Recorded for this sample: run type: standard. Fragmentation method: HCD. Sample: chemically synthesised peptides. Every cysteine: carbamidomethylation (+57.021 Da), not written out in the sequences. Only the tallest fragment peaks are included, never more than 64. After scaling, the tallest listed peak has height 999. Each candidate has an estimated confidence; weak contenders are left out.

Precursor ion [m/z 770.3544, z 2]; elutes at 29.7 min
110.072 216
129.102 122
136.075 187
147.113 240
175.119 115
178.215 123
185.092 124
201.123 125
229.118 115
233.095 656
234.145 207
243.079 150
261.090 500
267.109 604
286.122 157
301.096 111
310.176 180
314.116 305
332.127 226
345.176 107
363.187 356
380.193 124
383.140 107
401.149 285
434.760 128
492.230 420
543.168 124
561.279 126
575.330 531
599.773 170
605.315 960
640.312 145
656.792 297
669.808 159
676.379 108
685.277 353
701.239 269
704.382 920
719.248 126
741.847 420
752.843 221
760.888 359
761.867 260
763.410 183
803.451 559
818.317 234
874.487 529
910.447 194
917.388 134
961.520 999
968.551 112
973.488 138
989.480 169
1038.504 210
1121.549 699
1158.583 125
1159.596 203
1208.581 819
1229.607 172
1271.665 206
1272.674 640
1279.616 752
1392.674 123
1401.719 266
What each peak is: 147.11 [y1 +K]; 234.15 [y2 +S]; 363.19 [y3 +E]; 492.23 [y4 +E]; 605.32 [y5 +L]; 704.38 [y6 +V]; 803.45 [y7 +V]; 874.49 [y8 +A]; 961.52 [y9 +S]; 1121.55 [y10 +C]; 561.28 [y10++]; 1208.58 [y11 +S]; 1279.62 [y12 +A]; 640.31 [y12++]; 261.09 [b2 +EM]; 332.13 [b3 +A]; 129.10 [y1-H2O]; 345.18 [y3-H2O]; 243.08 [b2-H2O]; 314.12 [b3-H2O]; 401.15 [b4-H2O]; 719.25 [b7-H2O]; 818.32 [b8-H2O]; 917.39 [b9-H2O]; 233.10 [a2]
Candidates, best first:
1. EMASCSAVVLEESK 0.99
Mods: only the fixed ones
Monoisotopic mass: 1538.6956 Da
Precursor mass error: -0.9 ppm
Explained intensity: 56%